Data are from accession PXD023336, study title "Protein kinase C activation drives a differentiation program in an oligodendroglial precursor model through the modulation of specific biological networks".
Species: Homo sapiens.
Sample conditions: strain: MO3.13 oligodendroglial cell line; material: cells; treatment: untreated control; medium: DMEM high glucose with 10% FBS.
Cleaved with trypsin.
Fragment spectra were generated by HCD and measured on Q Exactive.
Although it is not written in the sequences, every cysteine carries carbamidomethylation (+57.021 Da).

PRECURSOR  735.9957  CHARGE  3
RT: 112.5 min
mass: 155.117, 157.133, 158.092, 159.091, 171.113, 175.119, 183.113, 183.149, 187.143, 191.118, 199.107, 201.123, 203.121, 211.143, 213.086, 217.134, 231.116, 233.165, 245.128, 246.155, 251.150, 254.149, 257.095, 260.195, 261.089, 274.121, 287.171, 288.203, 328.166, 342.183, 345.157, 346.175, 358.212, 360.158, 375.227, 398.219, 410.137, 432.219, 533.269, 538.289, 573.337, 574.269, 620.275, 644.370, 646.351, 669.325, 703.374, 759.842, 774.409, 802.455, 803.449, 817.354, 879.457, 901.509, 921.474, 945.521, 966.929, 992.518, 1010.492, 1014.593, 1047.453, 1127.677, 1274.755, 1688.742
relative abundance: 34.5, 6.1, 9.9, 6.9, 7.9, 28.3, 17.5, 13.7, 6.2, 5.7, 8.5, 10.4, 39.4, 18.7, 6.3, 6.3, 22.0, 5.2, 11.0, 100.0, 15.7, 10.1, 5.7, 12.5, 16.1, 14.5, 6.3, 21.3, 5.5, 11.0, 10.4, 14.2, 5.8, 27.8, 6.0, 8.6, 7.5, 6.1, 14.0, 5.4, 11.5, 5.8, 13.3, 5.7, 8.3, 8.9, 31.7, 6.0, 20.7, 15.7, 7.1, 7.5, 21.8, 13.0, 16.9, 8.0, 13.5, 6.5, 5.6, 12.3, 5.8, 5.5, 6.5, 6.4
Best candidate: ICALDDNVCMAFAGLTADAR, carrying a sodium ion in place of a proton (+21.982 Da) at an undetermined site (good, 90%)
Observed mass: 2204.965 Da
Labelled peaks:
  158.092 y1-NH3
  175.119 y1
  246.155 y2
  274.121 b2
  345.157 b3
  432.219 y4
  533.269 y5
  646.351 y6
  703.374 y7
  774.409 y8
  817.354 y15 2+
  921.474 y9
  966.929 y18 2+
  992.518 y10